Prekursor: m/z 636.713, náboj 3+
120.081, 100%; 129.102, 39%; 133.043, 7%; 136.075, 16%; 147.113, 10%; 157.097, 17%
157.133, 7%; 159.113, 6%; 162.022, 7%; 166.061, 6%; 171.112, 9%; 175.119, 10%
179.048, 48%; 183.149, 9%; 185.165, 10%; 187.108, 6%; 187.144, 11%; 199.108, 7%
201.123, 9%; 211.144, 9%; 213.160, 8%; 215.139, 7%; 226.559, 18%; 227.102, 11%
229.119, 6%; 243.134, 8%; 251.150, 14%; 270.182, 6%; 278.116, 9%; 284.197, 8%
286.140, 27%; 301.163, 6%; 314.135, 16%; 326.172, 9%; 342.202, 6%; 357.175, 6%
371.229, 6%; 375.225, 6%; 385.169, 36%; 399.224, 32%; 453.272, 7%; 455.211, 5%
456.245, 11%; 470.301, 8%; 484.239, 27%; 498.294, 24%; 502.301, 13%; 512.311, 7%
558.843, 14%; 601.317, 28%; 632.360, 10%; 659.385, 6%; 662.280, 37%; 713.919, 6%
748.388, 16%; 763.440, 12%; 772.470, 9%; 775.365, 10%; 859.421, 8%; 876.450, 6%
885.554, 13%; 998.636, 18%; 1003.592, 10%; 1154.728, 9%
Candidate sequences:
#1 IGIVGAGDAGVILLNEIKR, probability 0.90
Elemental formula: C85H150N24O25 | From protein: Nucleoside-diphosphate sugar epimerase (Ferpe_0076, H9U9P5) | Residues: 160-178 | Neutral mass: 1907.117 Da | Stretches of unproven order: I1-G2, G5-A9, G10-V11, N15-K18
Fragment assignments: {"998.636": "y8", "885.554": "y7", "763.440": "y15^2+", "175.119": "y1", "1154.728": "y10", "171.112": "b2", "772.470": "y6", "284.197": "b3", "659.385": "y5"}

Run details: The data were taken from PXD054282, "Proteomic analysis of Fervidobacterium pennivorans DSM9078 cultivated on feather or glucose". Organism: Fervidobacterium pennivorans DSM 9078. Experimental condition: strain: DSM 9078; genome: CP003260. The proteins had been digested by trypsin. Mass spectrometer: Orbitrap Exploris 480.